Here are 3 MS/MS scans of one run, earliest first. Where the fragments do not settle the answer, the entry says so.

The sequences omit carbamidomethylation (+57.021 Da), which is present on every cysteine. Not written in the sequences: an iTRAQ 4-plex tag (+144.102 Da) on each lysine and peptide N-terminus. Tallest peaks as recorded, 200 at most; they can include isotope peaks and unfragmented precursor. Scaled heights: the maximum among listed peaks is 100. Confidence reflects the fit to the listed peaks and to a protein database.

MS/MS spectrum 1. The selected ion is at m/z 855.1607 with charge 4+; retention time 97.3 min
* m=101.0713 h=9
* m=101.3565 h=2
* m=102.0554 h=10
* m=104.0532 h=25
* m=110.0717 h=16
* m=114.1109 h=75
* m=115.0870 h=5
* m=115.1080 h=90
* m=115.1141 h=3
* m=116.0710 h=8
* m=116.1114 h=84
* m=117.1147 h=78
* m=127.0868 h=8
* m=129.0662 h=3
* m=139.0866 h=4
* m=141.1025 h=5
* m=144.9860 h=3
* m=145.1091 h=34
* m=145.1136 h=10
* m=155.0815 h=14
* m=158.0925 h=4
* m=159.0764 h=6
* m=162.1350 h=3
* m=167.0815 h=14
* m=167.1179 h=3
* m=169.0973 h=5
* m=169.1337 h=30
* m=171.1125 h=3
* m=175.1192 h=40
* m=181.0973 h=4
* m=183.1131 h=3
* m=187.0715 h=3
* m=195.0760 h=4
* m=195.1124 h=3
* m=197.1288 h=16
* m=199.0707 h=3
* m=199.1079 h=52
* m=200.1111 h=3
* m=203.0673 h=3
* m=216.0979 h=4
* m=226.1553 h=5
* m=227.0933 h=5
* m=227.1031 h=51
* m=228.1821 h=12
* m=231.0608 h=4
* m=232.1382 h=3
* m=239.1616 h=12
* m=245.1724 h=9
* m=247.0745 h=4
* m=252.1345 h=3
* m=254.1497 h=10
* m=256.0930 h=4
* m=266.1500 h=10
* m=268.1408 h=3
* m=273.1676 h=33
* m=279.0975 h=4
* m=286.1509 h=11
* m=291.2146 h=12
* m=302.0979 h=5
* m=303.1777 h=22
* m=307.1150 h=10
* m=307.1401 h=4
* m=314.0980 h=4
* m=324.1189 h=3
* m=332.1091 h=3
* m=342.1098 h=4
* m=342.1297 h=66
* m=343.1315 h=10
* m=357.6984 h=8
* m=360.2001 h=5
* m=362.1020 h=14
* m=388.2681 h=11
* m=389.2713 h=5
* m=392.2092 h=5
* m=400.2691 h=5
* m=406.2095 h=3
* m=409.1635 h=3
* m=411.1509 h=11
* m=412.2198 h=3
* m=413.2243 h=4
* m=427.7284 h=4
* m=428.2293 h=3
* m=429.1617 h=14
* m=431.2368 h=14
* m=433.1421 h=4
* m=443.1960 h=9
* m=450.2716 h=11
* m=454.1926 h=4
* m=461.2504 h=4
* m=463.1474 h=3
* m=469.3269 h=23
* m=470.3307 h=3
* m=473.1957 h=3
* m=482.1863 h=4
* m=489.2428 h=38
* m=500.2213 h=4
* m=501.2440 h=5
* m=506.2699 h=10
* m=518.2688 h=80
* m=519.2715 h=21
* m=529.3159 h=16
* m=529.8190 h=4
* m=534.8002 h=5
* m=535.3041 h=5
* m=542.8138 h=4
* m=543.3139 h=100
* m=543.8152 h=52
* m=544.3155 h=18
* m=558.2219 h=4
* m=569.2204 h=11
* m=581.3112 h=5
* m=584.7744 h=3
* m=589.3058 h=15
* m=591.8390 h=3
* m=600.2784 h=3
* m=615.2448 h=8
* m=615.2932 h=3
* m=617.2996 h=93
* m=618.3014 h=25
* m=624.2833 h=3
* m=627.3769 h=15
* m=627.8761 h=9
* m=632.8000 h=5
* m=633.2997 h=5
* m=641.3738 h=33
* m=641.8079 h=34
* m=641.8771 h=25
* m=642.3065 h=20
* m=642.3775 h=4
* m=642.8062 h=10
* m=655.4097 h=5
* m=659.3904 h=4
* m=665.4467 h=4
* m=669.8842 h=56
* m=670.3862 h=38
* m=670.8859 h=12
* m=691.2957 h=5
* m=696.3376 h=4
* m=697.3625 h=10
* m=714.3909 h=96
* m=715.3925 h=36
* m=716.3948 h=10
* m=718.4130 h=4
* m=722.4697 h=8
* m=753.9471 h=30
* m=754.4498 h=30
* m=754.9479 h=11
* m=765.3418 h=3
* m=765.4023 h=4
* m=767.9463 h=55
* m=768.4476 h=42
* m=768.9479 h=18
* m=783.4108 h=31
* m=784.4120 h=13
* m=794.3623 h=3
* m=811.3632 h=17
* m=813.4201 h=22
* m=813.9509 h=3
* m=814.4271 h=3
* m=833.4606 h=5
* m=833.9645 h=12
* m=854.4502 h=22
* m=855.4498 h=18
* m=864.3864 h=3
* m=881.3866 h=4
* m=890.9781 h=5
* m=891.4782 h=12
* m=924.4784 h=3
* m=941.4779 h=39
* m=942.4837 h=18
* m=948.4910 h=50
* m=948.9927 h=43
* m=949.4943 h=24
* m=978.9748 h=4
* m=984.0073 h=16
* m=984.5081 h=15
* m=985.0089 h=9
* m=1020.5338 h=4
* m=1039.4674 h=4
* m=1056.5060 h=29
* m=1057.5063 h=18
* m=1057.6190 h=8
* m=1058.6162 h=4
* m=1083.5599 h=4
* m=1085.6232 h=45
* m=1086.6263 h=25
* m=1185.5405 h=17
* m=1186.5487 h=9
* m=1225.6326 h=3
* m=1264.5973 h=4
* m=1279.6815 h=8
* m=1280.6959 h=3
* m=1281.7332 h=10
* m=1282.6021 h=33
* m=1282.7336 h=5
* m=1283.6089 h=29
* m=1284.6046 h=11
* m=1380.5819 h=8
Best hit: QSEQPVKPVGPVMDDAAPEDSAS[+79.9663]PVSQQR
Reliability: 0.99
Not ruled out: -
Precursor error: -0.8 ppm
Share of listed intensity explained: 82%
Order not fixed by the main ion series: P5-V6, P18-A22, P24-V25
Ions assigned: 101.0713 immonium Q; 102.0554 immonium E; 104.0532 immonium M; 114.1109 tag reporter; 115.1080 tag reporter; 115.1141 tag reporter; 116.1114 tag reporter; 117.1147 tag reporter; 127.0868 internal-GP-CO; 141.1025 internal-AP-CO; 145.1091 tag ion; 155.0815 internal-GP; 158.0925 y1-NH3; 159.0764 internal-SA; 169.0973 internal-AP; 169.1337 internal-PV-CO; 175.1192 y1; 187.0715 internal-DA; 197.1288 internal-PV; 199.1079 internal-PE-CO; 200.1111 internal-PE-CO isotope; 203.0673 internal-DS; 216.0979 internal-SQ; 227.1031 internal-PE; 231.0608 internal-DD; 245.1724 a1; 247.0745 internal-MD; 254.1497 internal-PVG; 273.1676 b1; 286.1509 y2-NH3; 302.0979 internal-DDA; 303.1777 y2; 314.0980 internal-EDS-H2O; 324.1189 internal-PED-H2O; 332.1091 internal-EDS; 342.1297 internal-PED; 343.1315 internal-PED isotope; 357.6984 y6 2+; 360.2001 b2; 362.1020 internal-MDD; 392.2092 y7-H3PO4 2+; 412.2198 internal-PVSQ; 413.2243 y3-H2O; 427.7284 y8-H3PO4 2+; 428.2293 y8-H3PO4 2+ isotope; 429.1617 internal-PEDS; 431.2368 y3; 433.1421 internal-MDDA; 443.1960 internal-PVMD; 450.2716 internal-PVGPV; 461.2504 a3; 469.3269 internal-PVK; 470.3307 internal-PVK isotope; 489.2428 b3; 501.2440 y4-NH3; 518.2688 y4; 519.2715 y4 isotope; 534.8002 b7-NH3 2+; 535.3041 b7-NH3 2+ isotope; 543.3139 b7 2+; 543.8152 b7 2+ isotope; 544.3155 b7 2+ 2nd isotope; 558.2219 internal-PVMDD; 581.3112 internal-PVGPVM; 589.3058 a4; 591.8390 b8 2+; 600.2784 b4-NH3; 617.2996 b4; 618.3014 b4 isotope; 641.3738 b9 2+; 641.8079 y12-H3PO4 2+; 641.8771 b9 2+ isotope; 642.3065 y12-H3PO4 2+ isotope; 642.3775 b9 2+ 2nd isotope; 642.8062 y12-H3PO4 2+ 2nd isotope; 665.4467 internal-PVKPV; 669.8842 b10 2+; 670.3862 b10 2+ isotope; 670.8859 b10 2+ 2nd isotope; 696.3376 b5-H2O; 697.3625 y6-NH3; 714.3909 y6; 715.3925 y6 isotope; 716.3948 y6 2nd isotope; 718.4130 b11 2+; 722.4697 internal-PVKPVG; 767.9463 b12 2+; 768.4476 b12 2+ isotope; 768.9479 b12 2+ 2nd isotope; 783.4108 y7-H3PO4; 784.4120 y7-H3PO4 isotope; 813.4201 b6; 814.4271 b6 isotope; 833.4606 b13 2+; 881.3866 y7; 890.9781 b14 2+; 941.4779 y9-H3PO4; 942.4837 y9-H3PO4 isotope; 948.4910 b15 2+; 948.9927 b15 2+ isotope; 949.4943 b15 2+ 2nd isotope; 984.0073 b16 2+; 984.5081 b16 2+ isotope; 985.0089 b16 2+ 2nd isotope; 1056.5060 y10-H3PO4; 1057.5063 y10-H3PO4 isotope; 1057.6190 a7; 1058.6162 a7 isotope; 1085.6232 b7; 1086.6263 b7 isotope; 1185.5405 y11-H3PO4; 1186.5487 y11-H3PO4 isotope; 1281.7332 b9; 1282.6021 y12-H3PO4; 1282.7336 b9 isotope; 1283.6089 y12-H3PO4 isotope; 1284.6046 y12-H3PO4 2nd isotope; 1380.5819 y12

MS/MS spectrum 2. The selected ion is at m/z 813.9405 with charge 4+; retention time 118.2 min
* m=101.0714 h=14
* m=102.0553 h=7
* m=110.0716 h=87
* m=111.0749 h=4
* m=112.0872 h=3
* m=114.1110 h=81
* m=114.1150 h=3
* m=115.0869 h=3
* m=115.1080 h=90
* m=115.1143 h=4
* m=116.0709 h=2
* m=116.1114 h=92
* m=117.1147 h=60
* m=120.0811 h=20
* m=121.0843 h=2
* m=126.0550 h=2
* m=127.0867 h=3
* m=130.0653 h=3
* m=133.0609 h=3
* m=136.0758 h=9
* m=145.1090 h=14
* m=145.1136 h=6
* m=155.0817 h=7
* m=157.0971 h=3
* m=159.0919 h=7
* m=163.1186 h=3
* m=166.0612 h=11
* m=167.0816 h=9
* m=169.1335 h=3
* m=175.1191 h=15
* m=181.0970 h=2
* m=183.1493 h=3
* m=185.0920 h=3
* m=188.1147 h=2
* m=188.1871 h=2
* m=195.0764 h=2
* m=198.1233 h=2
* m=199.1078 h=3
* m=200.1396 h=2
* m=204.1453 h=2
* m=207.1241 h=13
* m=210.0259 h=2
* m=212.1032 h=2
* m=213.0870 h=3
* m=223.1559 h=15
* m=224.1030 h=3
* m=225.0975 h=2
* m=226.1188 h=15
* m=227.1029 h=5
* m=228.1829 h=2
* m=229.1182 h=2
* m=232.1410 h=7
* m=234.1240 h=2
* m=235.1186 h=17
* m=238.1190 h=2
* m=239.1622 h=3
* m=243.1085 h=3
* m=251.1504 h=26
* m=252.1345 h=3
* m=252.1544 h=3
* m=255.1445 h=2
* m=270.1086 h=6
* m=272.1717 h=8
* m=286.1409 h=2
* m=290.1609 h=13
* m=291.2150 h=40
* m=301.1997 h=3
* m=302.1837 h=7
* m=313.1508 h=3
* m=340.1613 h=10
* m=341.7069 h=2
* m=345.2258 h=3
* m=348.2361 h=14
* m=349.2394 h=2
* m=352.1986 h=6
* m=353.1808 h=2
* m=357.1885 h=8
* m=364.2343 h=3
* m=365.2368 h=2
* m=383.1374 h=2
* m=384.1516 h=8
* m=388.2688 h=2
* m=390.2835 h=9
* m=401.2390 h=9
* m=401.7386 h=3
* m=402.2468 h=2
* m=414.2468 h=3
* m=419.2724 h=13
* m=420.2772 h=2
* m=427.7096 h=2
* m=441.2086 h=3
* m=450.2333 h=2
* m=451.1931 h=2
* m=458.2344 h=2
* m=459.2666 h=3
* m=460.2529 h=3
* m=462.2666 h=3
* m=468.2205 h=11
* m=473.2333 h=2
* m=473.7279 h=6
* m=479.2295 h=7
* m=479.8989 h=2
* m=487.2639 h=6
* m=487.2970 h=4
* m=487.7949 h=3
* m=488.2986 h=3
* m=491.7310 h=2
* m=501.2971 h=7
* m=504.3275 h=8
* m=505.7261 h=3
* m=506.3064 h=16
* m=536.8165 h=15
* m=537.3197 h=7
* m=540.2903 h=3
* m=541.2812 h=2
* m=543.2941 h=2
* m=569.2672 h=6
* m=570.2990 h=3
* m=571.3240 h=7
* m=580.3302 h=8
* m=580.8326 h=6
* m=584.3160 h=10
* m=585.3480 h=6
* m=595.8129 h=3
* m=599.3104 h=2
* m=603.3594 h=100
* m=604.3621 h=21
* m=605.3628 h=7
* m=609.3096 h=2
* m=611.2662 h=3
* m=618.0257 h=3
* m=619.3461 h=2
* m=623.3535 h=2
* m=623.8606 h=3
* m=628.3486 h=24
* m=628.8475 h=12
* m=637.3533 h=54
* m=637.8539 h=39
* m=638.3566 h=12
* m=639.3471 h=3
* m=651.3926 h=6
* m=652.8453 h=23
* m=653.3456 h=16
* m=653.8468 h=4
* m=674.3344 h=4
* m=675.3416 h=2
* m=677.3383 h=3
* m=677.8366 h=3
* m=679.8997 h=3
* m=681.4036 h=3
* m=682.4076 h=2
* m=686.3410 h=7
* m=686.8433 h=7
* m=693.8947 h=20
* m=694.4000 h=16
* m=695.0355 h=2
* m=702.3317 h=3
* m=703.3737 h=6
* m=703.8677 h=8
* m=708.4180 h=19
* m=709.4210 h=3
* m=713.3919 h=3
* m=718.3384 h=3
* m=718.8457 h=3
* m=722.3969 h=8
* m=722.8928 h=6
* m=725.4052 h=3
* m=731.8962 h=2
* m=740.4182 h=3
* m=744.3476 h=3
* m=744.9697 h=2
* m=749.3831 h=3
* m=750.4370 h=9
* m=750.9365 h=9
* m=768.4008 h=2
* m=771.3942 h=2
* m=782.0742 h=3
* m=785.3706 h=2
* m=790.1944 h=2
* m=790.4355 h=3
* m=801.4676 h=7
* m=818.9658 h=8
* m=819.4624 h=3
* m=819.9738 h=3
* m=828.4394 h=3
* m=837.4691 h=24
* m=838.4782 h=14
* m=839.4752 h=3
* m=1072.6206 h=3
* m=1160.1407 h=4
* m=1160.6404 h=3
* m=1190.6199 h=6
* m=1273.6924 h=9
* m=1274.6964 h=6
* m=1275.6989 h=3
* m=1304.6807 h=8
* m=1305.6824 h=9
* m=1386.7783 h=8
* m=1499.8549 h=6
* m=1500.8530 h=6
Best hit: SIS[+79.9663]KDSLASNIIHLTPQNQPHPSAGK
Reliability: 0.90
Not ruled out: -
Precursor error: +9.2 ppm
Share of listed intensity explained: 72%
Source protein: Calmodulin-regulated spectrin-associated protein 1 (Camsap1, A2AHC3)
Order not fixed by the main ion series: S3-N10, H13-L14, P16-Q17, N18-Q19
Ions assigned: 101.0714 immonium Q; 110.0716 immonium H; 111.0749 immonium H isotope; 114.1110 tag reporter; 114.1150 tag reporter; 115.1080 tag reporter; 115.1143 tag reporter; 116.1114 tag reporter; 117.1147 tag reporter; 145.1090 tag ion; 157.0971 internal-PS-CO; 167.0816 internal-PS-H2O; 181.0970 internal-TP-H2O; 185.0920 internal-PS; 198.1233 internal-PQ-CO; 199.1078 internal-TP; 204.1453 a1; 207.1241 internal-PH-CO; 223.1559 internal-IH-CO; 226.1188 internal-PQ; 232.1410 b1; 235.1186 internal-PH; 243.1085 internal-QN; 251.1504 internal-IH; 252.1544 internal-IH isotope; 291.2150 y1; 302.1837 y5 2+; 313.1508 internal-PSAG; 340.1613 internal-PQN; 345.2258 b2; 348.2361 y2; 349.2394 y2 isotope; 352.1986 internal-HLT; 364.2343 internal-IIH; 401.2390 b5-H3PO4 2+; 401.7386 b5-H3PO4 2+ isotope; 414.2468 b3-H3PO4; 419.2724 y3; 420.2772 y3 isotope; 441.2086 internal-TPQN; 468.2205 internal-PQNQ; 488.2986 y4-H2O; 501.2971 b7-H3PO4 2+; 506.3064 y4; 536.8165 b8-H3PO4 2+; 537.3197 b8-H3PO4 2+ isotope; 540.2903 y9 2+; 541.2812 b7-H2O 2+; 580.3302 b9-H3PO4 2+; 580.8326 b9-H3PO4 2+ isotope; 585.3480 y5-H2O; 603.3594 y5; 604.3621 y5 isotope; 605.3628 y5 2nd isotope; 637.3533 b10-H3PO4 2+; 637.8539 b10-H3PO4 2+ isotope; 638.3566 b10-H3PO4 2+ 2nd isotope; 652.8453 y11 2+; 653.3456 y11 2+ isotope; 653.8468 y11 2+ 2nd isotope; 677.3383 b10-H2O 2+; 677.8366 b10-H2O 2+ isotope; 686.3410 b10 2+; 686.8433 b10 2+ isotope; 693.8947 b11-H3PO4 2+; 694.4000 b11-H3PO4 2+ isotope; 702.3317 internal-PQNQPH; 703.3737 y12 2+; 740.4182 y6; 750.4370 b12-H3PO4 2+; 750.9365 b12-H3PO4 2+ isotope; 801.4676 b5-H3PO4; 818.9658 b13-H3PO4 2+; 819.4624 b13-H3PO4 2+ isotope; 828.4394 y14 2+; 837.4691 y7; 838.4782 y7 isotope; 839.4752 y7 2nd isotope; 1072.6206 b8-H3PO4; 1273.6924 b10-H3PO4; 1274.6964 b10-H3PO4 isotope; 1275.6989 b10-H3PO4 2nd isotope; 1304.6807 y11; 1305.6824 y11 isotope; 1386.7783 b11-H3PO4; 1499.8549 b12-H3PO4; 1500.8530 b12-H3PO4 isotope

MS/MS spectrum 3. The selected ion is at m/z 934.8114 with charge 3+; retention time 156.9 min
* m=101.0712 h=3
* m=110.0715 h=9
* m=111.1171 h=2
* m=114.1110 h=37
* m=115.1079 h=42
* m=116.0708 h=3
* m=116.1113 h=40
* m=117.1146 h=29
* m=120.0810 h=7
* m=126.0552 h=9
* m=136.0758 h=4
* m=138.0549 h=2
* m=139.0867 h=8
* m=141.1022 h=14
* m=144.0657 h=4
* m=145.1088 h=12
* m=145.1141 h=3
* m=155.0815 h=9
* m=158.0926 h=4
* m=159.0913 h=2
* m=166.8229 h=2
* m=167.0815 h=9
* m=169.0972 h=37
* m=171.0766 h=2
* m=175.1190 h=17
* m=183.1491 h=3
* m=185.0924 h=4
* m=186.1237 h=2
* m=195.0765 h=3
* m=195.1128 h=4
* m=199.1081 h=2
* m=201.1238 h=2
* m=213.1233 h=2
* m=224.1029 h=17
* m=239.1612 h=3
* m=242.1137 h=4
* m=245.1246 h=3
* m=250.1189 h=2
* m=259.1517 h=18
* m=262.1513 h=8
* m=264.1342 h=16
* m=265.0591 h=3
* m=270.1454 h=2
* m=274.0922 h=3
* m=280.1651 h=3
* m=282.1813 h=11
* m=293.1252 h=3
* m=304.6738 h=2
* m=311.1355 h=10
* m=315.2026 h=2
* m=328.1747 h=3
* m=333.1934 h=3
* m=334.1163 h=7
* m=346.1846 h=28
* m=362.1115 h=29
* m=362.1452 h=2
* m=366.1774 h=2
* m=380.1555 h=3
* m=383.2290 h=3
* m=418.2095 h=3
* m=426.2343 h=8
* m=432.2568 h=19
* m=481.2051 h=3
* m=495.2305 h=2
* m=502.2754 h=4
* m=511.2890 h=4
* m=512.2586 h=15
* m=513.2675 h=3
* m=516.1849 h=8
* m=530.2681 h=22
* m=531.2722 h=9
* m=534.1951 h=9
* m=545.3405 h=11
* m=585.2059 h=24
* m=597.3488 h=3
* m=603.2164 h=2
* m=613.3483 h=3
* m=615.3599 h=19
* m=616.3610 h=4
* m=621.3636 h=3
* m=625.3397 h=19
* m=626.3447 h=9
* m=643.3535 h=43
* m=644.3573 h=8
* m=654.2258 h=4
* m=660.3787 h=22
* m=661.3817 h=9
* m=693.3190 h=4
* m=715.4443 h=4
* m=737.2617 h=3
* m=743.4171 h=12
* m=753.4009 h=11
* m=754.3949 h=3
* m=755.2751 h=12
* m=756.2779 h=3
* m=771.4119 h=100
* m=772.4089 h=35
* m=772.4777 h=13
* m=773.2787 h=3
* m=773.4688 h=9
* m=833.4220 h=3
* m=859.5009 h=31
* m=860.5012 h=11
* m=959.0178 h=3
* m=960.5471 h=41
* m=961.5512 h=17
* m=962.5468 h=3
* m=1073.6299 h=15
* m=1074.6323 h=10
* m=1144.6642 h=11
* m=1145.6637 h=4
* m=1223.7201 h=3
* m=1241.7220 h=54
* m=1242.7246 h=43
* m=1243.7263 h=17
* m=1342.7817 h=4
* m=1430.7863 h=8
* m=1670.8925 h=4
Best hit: NSPSLQPPS[+79.9663]PGSSTPALTSGGILGLSR
Reliability: 0.70
Not ruled out: NSPSLQPPSPGSS[+79.9663]TPALTSGGILGLSR (0.15); NSPSLQPPSPGS[+79.9663]STPALTSGGILGLSR (0.10); NSPSLQPPSPGSST[+79.9663]PALTSGGILGLSR (0.05)
Source protein: Rho guanine nucleotide exchange factor 40 (Arhgef40, Q3UPH7)
Ions assigned, assuming the first: 101.0712 immonium Q; 114.1110 tag reporter; 115.1079 tag reporter; 116.1113 tag reporter; 117.1146 tag reporter; 141.1022 internal-PA-CO; 145.1088 tag ion; 155.0815 internal-PG; 158.0926 y1-NH3; 167.0815 internal-SP-H2O; 169.0972 internal-PA; 175.1190 y1; 185.0924 internal-SP; 195.1128 internal-PP; 199.1081 internal-TP; 201.1238 internal-SL; 224.1029 internal-PGS-H2O; 242.1137 internal-PGS; 245.1246 y2-NH3; 259.1517 b1; 262.1513 y2; 265.0591 internal-PS[+79.9663]; 270.1454 internal-TPA; 282.1813 internal-PAL; 328.1747 b2-H2O; 346.1846 b2; 362.1115 internal-PPS[+79.9663]; 383.2290 internal-TPAL; 426.2343 internal-PSLQ; 432.2568 y4; 502.2754 a4; 512.2586 b4-H2O; 516.1849 internal-PPS[+79.9663]PG; 530.2681 b4; 531.2722 b4 isotope; 545.3405 y5; 603.2164 internal-PPS[+79.9663]PGS; 615.3599 a5; 616.3610 a5 isotope; 621.3636 y13 2+; 625.3397 b5-H2O; 626.3447 b5-H2O isotope; 643.3535 b5; 644.3573 b5 isotope; 715.4443 y7; 743.4171 a6; 753.4009 b6-H2O; 771.4119 b6; 772.4089 b6 isotope; 859.5009 y9; 860.5012 y9 isotope; 960.5471 y10; 961.5512 y10 isotope; 962.5468 y10 2nd isotope; 1073.6299 y11; 1074.6323 y11 isotope; 1144.6642 y12; 1145.6637 y12 isotope; 1223.7201 y13-H2O; 1241.7220 y13; 1242.7246 y13 isotope; 1243.7263 y13 2nd isotope

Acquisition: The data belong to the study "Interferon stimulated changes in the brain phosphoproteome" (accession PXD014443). This sample is of Mus musculus origin. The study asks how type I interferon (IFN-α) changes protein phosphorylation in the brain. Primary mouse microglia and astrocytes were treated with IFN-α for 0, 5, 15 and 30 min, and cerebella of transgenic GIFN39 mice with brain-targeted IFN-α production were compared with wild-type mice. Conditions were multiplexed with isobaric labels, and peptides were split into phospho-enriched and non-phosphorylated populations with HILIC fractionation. Sample conditions: material: primary astrocytes; extract: singly phosphorylated peptides; fraction: 2. Proteins were subjected to digestion with trypsin. These spectra were measured on Q Exactive.